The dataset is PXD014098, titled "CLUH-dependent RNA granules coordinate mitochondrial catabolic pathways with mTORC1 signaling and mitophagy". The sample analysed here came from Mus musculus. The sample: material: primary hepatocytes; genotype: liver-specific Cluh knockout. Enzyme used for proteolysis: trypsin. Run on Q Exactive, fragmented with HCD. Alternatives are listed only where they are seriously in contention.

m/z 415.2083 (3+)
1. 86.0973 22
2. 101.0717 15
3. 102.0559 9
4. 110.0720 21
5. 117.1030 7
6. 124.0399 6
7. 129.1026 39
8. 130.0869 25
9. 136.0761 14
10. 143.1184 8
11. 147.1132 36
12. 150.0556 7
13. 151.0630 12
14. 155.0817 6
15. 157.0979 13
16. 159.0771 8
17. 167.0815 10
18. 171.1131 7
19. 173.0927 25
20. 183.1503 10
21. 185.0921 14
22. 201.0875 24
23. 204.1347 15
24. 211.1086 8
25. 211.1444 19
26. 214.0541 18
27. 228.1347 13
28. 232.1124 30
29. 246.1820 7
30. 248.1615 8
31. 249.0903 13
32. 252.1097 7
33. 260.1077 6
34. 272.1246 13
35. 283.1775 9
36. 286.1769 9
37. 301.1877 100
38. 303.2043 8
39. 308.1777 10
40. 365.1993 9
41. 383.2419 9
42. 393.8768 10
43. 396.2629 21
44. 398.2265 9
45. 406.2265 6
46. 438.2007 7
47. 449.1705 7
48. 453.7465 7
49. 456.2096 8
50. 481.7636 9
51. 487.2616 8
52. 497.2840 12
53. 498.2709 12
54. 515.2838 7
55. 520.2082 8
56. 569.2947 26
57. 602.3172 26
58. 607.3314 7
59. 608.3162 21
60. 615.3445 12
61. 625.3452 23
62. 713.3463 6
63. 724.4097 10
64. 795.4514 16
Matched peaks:
y1-H2O: 129.1026
y1: 147.1132
y1-NH3: 130.0869
y5: 625.3452
immonium H: 110.0720
y5-NH3: 608.3162
y7: 795.4514
immonium Q: 101.0717
b2-CH4SO: 185.0921
b2: 249.0903
int(AEA): 272.1246
y4: 497.2840
y9++: 498.2709
y6: 724.4097
precursor-CH4SO+++: 393.8768
y3: 383.2419
immonium E: 102.0559
y7++: 398.2265
b5: 520.2082
b5-CH4SO: 456.2096
y2: 246.1820
b4: 449.1705
y8-H2O++: 453.7465
Proposed peptides:
1. TM(ox)AEAVQNHVK (prob. 99%)
Modified residues: oxidation on M2; Calculated monoisotopic mass: 1242.6027 Da; Precursor error: +0.3 ppm; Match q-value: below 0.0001; Protein: Thioredoxin reductase 2, mitochondrial (Txnrd2, Q9JLT4); Position in protein: 127-137; Protein's organism: Mus musculus; Measured neutral mass: 1242.603 Da; Order not shown by the fragments: T1-M2, A3-E4